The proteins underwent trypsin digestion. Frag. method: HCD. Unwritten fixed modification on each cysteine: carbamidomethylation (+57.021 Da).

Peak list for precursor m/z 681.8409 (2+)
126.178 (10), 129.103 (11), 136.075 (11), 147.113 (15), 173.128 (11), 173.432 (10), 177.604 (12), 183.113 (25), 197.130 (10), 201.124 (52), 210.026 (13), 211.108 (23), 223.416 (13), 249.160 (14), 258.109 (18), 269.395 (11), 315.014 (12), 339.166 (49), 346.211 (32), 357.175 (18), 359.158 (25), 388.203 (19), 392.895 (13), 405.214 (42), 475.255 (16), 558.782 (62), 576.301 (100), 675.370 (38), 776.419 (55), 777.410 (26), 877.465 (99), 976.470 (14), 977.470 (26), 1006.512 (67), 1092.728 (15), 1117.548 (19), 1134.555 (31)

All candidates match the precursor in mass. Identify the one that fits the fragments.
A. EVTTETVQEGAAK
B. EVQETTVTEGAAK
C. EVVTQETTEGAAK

The answer is EVQETTVTEGAAK, option B. Series b and y, matched ions: 4 for A, 10 for B and 5 for C.

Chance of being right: 99%
Annotation: 147.113 = y_1; 346.211 = y_4; 475.255 = y_5; 576.301 = y_6; 675.370 = y_7; 776.419 = y_8; 877.465 = y_9; 1006.512 = y_10; 1134.555 = y_11; 357.175 = b_3; 129.103 = y_1-H2O; 1117.548 = y_11-NH3; 558.782 = y_11-H2O²⁺; 211.108 = b_2-H2O; 339.166 = b_3-H2O; 201.124 = a_2; 258.109 = internal QE; 359.158 = internal QET